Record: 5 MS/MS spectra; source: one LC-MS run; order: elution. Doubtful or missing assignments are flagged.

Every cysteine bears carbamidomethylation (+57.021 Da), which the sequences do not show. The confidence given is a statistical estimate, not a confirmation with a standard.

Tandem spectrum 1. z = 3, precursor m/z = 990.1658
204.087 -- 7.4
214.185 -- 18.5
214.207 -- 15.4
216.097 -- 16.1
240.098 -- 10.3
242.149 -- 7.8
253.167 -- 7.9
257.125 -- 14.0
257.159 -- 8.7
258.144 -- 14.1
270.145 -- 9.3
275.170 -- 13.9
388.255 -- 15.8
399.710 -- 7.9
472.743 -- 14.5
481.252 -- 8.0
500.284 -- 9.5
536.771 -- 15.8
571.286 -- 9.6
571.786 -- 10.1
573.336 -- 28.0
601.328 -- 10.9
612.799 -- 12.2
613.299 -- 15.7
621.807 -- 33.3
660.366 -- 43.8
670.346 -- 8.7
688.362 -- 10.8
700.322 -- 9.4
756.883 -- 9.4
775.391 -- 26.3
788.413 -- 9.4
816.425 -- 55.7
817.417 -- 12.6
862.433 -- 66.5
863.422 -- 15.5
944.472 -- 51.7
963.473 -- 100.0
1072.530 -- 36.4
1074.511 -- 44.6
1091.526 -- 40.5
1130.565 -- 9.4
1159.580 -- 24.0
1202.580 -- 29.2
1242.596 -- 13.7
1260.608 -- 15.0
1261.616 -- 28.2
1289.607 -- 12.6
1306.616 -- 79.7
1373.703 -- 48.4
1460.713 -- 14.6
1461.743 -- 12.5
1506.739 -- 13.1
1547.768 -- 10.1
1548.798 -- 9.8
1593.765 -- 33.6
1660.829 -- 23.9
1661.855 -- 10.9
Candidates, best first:
* LRTETSQQQSTISSLSQQTSDSGQLQK at M+2 (99%)
Elemental formula: C119H204N38O50
Calculated monoisotopic mass: 2965.4588 Da
Share of listed intensity explained: 85%
Measured neutral mass: 2967.476 Da (M+2 peak)
Stretches of unproven order: L1-E4, S16-Q17, G23-Q24, Q26-K27
Peak annotations:
204.087 -- 7.4 n/a
214.185 -- 18.5 n/a
214.207 -- 15.4 n/a
216.097 -- 16.1 internal-SQ
240.098 -- 10.3 n/a
242.149 -- 7.8 internal-QL
253.167 -- 7.9 b_2-17
257.125 -- 14.0 internal-QQ
257.159 -- 8.7 y_2-18
258.144 -- 14.1 y_2-17
270.145 -- 9.3 n/a
275.170 -- 13.9 y_2
388.255 -- 15.8 y_3
399.710 -- 7.9 b_7-18^2+
472.743 -- 14.5 b_8^2+
481.252 -- 8.0 n/a
500.284 -- 9.5 b_4
536.771 -- 15.8 b_9^2+
571.286 -- 9.6 b_10-18^2+
571.786 -- 10.1 b_10-17^2+
573.336 -- 28.0 y_5
601.328 -- 10.9 b_5
612.799 -- 12.2 n/a
613.299 -- 15.7 n/a
621.807 -- 33.3 b_11-18^2+
660.366 -- 43.8 y_6
670.346 -- 8.7 b_6-18
688.362 -- 10.8 b_6
700.322 -- 9.4 n/a
756.883 -- 9.4 n/a
775.391 -- 26.3 y_7
788.413 -- 9.4 n/a
816.425 -- 55.7 b_7
817.417 -- 12.6 n/a
862.433 -- 66.5 y_8
863.422 -- 15.5 n/a
944.472 -- 51.7 b_8
963.473 -- 100.0 y_9
1072.530 -- 36.4 b_9
1074.511 -- 44.6 y_10-17
1091.526 -- 40.5 y_10
1130.565 -- 9.4 n/a
1159.580 -- 24.0 b_10
1202.580 -- 29.2 y_11-17
1242.596 -- 13.7 b_11-18
1260.608 -- 15.0 b_11
1261.616 -- 28.2 b_11 13C
1289.607 -- 12.6 y_12-17
1306.616 -- 79.7 y_12
1373.703 -- 48.4 b_12
1460.713 -- 14.6 b_13
1461.743 -- 12.5 n/a
1506.739 -- 13.1 y_14
1547.768 -- 10.1 b_14
1548.798 -- 9.8 n/a
1593.765 -- 33.6 y_15
1660.829 -- 23.9 b_15
1661.855 -- 10.9 n/a

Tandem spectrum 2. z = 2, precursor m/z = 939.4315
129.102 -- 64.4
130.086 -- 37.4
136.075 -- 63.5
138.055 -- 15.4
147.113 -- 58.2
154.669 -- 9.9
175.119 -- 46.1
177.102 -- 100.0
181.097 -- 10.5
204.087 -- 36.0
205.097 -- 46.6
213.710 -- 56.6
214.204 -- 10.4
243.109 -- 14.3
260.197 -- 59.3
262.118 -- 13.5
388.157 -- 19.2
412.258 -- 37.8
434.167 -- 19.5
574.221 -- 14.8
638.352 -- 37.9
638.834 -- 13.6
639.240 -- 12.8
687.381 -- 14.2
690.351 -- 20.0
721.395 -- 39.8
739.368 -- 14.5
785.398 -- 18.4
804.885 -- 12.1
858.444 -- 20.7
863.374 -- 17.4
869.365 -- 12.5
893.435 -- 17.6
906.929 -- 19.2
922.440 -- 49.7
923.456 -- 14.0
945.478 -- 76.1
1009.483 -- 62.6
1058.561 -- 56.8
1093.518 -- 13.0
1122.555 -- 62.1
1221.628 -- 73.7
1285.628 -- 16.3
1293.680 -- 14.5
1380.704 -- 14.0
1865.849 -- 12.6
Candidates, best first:
* GFGGDSAYLSHM[Oxidation]NTYIK at M+1 (98%)
Elemental formula: C83H121N21O27S
Calculated monoisotopic mass: 1875.8461 Da
Share of listed intensity explained: 65%
Measured neutral mass: 1876.848 Da (M+1 peak)
Stretches of unproven order: G1-F2, G4-D5, S6-A7, H11-M12, N13-Y15
Peak annotations:
129.102 -- 64.4 y_1-18
130.086 -- 37.4 y_1-17
136.075 -- 63.5 imm(Y)
138.055 -- 15.4 n/a
147.113 -- 58.2 y_1
154.669 -- 9.9 n/a
175.119 -- 46.1 n/a
177.102 -- 100.0 a_2
181.097 -- 10.5 n/a
204.087 -- 36.0 n/a
205.097 -- 46.6 b_2
213.710 -- 56.6 n/a
214.204 -- 10.4 n/a
243.109 -- 14.3 n/a
260.197 -- 59.3 y_2
262.118 -- 13.5 b_3
388.157 -- 19.2 n/a
412.258 -- 37.8 n/a
434.167 -- 19.5 b_5
574.221 -- 14.8 b_7-18
638.352 -- 37.9 y_5
638.834 -- 13.6 n/a
639.240 -- 12.8 n/a
687.381 -- 14.2 n/a
690.351 -- 20.0 n/a
721.395 -- 39.8 n/a
739.368 -- 14.5 n/a
785.398 -- 18.4 n/a
804.885 -- 12.1 n/a
858.444 -- 20.7 y_7-64
863.374 -- 17.4 n/a
869.365 -- 12.5 n/a
893.435 -- 17.6 n/a
906.929 -- 19.2 precursor-64^2+
922.440 -- 49.7 y_7
923.456 -- 14.0 n/a
945.478 -- 76.1 y_8-64
1009.483 -- 62.6 y_8
1058.561 -- 56.8 y_9-64
1093.518 -- 13.0 n/a
1122.555 -- 62.1 y_9
1221.628 -- 73.7 y_10-64
1285.628 -- 16.3 y_10
1293.680 -- 14.5 n/a
1380.704 -- 14.0 n/a
1865.849 -- 12.6 n/a

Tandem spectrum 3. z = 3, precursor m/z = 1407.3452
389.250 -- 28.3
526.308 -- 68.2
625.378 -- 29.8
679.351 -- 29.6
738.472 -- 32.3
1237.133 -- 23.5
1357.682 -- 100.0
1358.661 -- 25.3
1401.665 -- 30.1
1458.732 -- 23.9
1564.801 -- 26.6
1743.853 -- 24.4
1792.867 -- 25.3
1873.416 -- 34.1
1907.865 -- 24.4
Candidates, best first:
* GGSLCSGNETELVVNN[Deamidated]DRQQGALFSLDACNHHLVHKGGK (20%)
* GGSLCSGNETELVVN[Deamidated]NDRQQGALFSLDACNHHLVHKGGK (15%)
* GGSLCSGNETELVVNNDRQQGALFSLDACNHHLVHKGGK at M+1 (15%)
* GGSLCSGN[Deamidated]ETELVVNNDRQQGALFSLDACNHHLVHKGGK (5%)
Measured neutral mass: 4219.014 Da
Peak annotations, taking the likeliest candidate:
389.250 -- 28.3 y_4
526.308 -- 68.2 y_5
625.378 -- 29.8 y_6
679.351 -- 29.6 y_12^2+
738.472 -- 32.3 y_7
1237.133 -- 23.5 y_22^2+
1357.682 -- 100.0 y_12
1358.661 -- 25.3 n/a
1401.665 -- 30.1 precursor-17^3+
1458.732 -- 23.9 y_26^2+
1564.801 -- 26.6 y_28^2+
1743.853 -- 24.4 n/a
1792.867 -- 25.3 y_32-17^2+
1873.416 -- 34.1 y_34^2+
1907.865 -- 24.4 b_35-17^2+

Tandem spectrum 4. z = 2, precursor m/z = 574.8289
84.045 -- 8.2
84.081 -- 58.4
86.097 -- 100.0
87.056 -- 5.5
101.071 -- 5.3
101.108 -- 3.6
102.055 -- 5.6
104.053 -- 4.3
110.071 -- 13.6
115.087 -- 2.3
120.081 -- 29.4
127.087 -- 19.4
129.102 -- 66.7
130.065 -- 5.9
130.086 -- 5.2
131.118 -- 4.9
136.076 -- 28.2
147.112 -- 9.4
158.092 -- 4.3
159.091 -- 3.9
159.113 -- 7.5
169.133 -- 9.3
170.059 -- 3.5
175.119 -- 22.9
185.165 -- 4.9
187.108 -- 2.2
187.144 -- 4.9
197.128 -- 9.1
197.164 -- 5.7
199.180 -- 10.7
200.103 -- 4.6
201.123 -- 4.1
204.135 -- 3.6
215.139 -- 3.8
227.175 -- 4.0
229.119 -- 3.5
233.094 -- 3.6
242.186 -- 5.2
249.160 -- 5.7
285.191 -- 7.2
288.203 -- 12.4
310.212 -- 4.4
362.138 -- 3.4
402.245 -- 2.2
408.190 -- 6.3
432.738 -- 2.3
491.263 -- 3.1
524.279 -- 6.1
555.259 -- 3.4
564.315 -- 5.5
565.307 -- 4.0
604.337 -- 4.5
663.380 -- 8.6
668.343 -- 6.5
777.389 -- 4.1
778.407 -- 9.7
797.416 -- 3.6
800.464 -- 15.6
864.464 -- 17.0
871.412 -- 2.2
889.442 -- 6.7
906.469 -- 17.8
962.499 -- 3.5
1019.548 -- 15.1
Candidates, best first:
* KLQDVFEIR at M+1 (99%)
Elemental formula: C52H86N14O15
Calculated monoisotopic mass: 1146.6397 Da
Share of listed intensity explained: 47%
Measured neutral mass: 1147.643 Da (M+1 peak)
Stretches of unproven order: F6-E7
Peak annotations:
84.045 -- 8.2 imm(E-18)
84.081 -- 58.4 imm(K-17)
86.097 -- 100.0 imm(L/I)
87.056 -- 5.5 n/a
101.071 -- 5.3 imm(Q)
101.108 -- 3.6 a_1
102.055 -- 5.6 imm(E)
104.053 -- 4.3 n/a
110.071 -- 13.6 n/a
115.087 -- 2.3 n/a
120.081 -- 29.4 imm(F)
127.087 -- 19.4 n/a
129.102 -- 66.7 n/a
130.065 -- 5.9 n/a
130.086 -- 5.2 n/a
131.118 -- 4.9 n/a
136.076 -- 28.2 n/a
147.112 -- 9.4 n/a
158.092 -- 4.3 y_1-17
159.091 -- 3.9 n/a
159.113 -- 7.5 n/a
169.133 -- 9.3 n/a
170.059 -- 3.5 n/a
175.119 -- 22.9 y_1
185.165 -- 4.9 n/a
187.108 -- 2.2 n/a
187.144 -- 4.9 n/a
197.128 -- 9.1 n/a
197.164 -- 5.7 n/a
199.180 -- 10.7 n/a
200.103 -- 4.6 n/a
201.123 -- 4.1 n/a
204.135 -- 3.6 n/a
215.139 -- 3.8 n/a
227.175 -- 4.0 n/a
229.119 -- 3.5 n/a
233.094 -- 3.6 n/a
242.186 -- 5.2 b_2
249.160 -- 5.7 n/a
285.191 -- 7.2 n/a
288.203 -- 12.4 y_2
310.212 -- 4.4 n/a
362.138 -- 3.4 n/a
402.245 -- 2.2 n/a
408.190 -- 6.3 n/a
432.738 -- 2.3 n/a
491.263 -- 3.1 n/a
524.279 -- 6.1 n/a
555.259 -- 3.4 n/a
564.315 -- 5.5 y_4
565.307 -- 4.0 n/a
604.337 -- 4.5 n/a
663.380 -- 8.6 y_5
668.343 -- 6.5 n/a
777.389 -- 4.1 n/a
778.407 -- 9.7 y_6
797.416 -- 3.6 n/a
800.464 -- 15.6 n/a
864.464 -- 17.0 n/a
871.412 -- 2.2 n/a
889.442 -- 6.7 y_7-17
906.469 -- 17.8 y_7
962.499 -- 3.5 n/a
1019.548 -- 15.1 y_8

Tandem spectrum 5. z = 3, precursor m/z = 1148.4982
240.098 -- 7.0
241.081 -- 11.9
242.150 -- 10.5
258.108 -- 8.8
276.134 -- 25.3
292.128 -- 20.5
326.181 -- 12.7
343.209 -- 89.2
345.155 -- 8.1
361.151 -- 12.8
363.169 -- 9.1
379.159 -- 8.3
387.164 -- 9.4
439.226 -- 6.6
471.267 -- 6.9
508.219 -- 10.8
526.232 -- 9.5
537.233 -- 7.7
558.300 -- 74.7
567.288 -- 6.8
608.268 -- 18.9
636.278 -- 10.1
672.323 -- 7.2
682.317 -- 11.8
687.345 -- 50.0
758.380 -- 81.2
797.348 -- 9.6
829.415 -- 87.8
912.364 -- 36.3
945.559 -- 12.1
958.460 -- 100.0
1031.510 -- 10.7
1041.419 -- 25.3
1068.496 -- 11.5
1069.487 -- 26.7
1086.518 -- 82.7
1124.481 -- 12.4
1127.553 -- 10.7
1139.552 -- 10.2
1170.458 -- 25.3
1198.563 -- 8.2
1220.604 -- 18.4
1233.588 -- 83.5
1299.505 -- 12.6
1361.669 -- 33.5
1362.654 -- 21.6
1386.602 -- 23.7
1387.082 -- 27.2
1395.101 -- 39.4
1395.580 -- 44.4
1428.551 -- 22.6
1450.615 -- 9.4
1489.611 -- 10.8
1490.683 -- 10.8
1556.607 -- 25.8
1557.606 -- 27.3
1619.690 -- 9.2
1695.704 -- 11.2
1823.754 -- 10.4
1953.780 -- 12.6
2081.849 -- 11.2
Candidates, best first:
* GAFSYQPPRTDDDDEEEEQFQEAAESQPAR at M+1 (99%)
Elemental formula: C144H208N40O59
Calculated monoisotopic mass: 3441.4505 Da
Share of listed intensity explained: 74%
Measured neutral mass: 3442.473 Da (M+1 peak)
Stretches of unproven order: G1-F3, P7-D13, D14-E16, P28-R30
Peak annotations:
240.098 -- 7.0 internal-EQ-18
241.081 -- 11.9 n/a
242.150 -- 10.5 n/a
258.108 -- 8.8 internal-EQ
276.134 -- 25.3 b_3
292.128 -- 20.5 internal-YQ
326.181 -- 12.7 y_3-17
343.209 -- 89.2 y_3
345.155 -- 8.1 b_4-18
361.151 -- 12.8 internal-SYQ-18
363.169 -- 9.1 b_4
379.159 -- 8.3 internal-SYQ
387.164 -- 9.4 n/a
439.226 -- 6.6 n/a
471.267 -- 6.9 y_4
508.219 -- 10.8 b_5-18
526.232 -- 9.5 b_5
537.233 -- 7.7 n/a
558.300 -- 74.7 y_5
567.288 -- 6.8 internal-PPRTD
608.268 -- 18.9 n/a
636.278 -- 10.1 b_6-18
672.323 -- 7.2 y_12-18^2+
682.317 -- 11.8 internal-PPRTDD
687.345 -- 50.0 y_6
758.380 -- 81.2 y_7
797.348 -- 9.6 n/a
829.415 -- 87.8 y_8
912.364 -- 36.3 b_16^2+
945.559 -- 12.1 n/a
958.460 -- 100.0 y_9
1031.510 -- 10.7 n/a
1041.419 -- 25.3 b_18^2+
1068.496 -- 11.5 y_10-18
1069.487 -- 26.7 y_10-17
1086.518 -- 82.7 y_10
1124.481 -- 12.4 n/a
1127.553 -- 10.7 n/a
1139.552 -- 10.2 n/a
1170.458 -- 25.3 b_20-17^2+
1198.563 -- 8.2 n/a
1220.604 -- 18.4 n/a
1233.588 -- 83.5 y_11
1299.505 -- 12.6 n/a
1361.669 -- 33.5 y_12
1362.654 -- 21.6 n/a
1386.602 -- 23.7 y_24-17^2+
1387.082 -- 27.2 n/a
1395.101 -- 39.4 y_24^2+
1395.580 -- 44.4 n/a
1428.551 -- 22.6 n/a
1450.615 -- 9.4 b_13
1489.611 -- 10.8 n/a
1490.683 -- 10.8 y_13
1556.607 -- 25.8 n/a
1557.606 -- 27.3 n/a
1619.690 -- 9.2 n/a
1695.704 -- 11.2 n/a
1823.754 -- 10.4 b_16
1953.780 -- 12.6 n/a
2081.849 -- 11.2 b_18

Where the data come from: Source species: Dreissena polymorpha. Proteins run briefly into SDS-PAGE, excised as a single band, trypsin digested; peptides analysed by LC-MS/MS on a Q Exactive HF. Enzymatic digestion was performed using trypsin.